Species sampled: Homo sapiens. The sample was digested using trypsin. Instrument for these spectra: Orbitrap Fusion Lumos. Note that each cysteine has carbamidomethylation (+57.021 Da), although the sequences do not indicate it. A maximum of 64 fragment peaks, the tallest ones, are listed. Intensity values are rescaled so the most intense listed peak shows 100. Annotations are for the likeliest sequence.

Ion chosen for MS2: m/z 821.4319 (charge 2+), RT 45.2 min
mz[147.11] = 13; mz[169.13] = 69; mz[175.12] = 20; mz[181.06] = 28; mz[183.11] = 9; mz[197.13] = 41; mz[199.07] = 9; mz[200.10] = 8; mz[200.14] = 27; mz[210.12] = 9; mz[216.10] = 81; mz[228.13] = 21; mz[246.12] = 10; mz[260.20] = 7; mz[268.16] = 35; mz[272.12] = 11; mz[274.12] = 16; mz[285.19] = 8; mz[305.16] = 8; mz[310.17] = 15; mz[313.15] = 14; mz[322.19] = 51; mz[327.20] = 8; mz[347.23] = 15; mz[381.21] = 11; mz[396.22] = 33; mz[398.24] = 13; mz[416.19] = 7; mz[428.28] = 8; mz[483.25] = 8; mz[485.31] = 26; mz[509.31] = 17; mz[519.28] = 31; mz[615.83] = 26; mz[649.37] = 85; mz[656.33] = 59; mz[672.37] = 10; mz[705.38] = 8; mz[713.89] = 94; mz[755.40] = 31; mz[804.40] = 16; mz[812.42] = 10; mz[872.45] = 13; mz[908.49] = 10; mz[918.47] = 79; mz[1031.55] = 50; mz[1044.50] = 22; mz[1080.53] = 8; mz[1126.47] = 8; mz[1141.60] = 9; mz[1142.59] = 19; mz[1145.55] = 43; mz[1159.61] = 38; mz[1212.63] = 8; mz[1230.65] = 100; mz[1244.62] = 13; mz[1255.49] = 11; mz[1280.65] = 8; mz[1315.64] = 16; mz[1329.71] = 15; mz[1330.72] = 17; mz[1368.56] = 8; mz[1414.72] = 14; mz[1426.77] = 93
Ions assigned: y1 +K (147.11), y2 +L (260.20), y3 +S (347.23), y5 +GD (519.28), y6 +H (656.33), y7 +V (755.40), y8 +Y (918.47), y9 +I (1031.55), y10 +Q (1159.61), y11 +A (1230.65), y11^2+ (615.83), y12 +V (1329.71), y13 +P (1426.77), y13^2+ (713.89), b2 +SQ (216.10), b3 +P (313.15), b5 +VA (483.25), y10-H2O (1141.60), y10-NH3 (1142.59), y11-H2O (1212.63), y13-NH3^2+ (705.38), b2-NH3 (199.07), PV-CO internal (169.13), PV internal (197.13), AQ internal (200.10), PVA internal (268.16), QPVA internal (396.22), PVAQI internal (509.31), PVAQIY internal (672.37), y12 M+1 (1330.72)
Assignment: SQPVAQIYVHGDSLK, probability 99%
Mods: none | Elemental formula: C73H116N20O23 | Monoisotopic mass: 1640.8522 Da | Share of listed intensity explained: 64% | Protein match: Long-chain-fatty-acid--CoA ligase 6 (ACSL6, Q9UKU0) | Residues: 580-594 | Protein's organism: Homo sapiens | Observed mass: 1640.849 Da
Probable co-eluting peptide: QVVAVTGDGTNDGPALK [z=2] - b2 (228.13), b3 (327.20), b4 (398.24), y4 (428.28), y5 (485.31), y9 (872.45), y11 (1044.50), y12 (1145.55), y14 (1315.64), y15 (1414.72)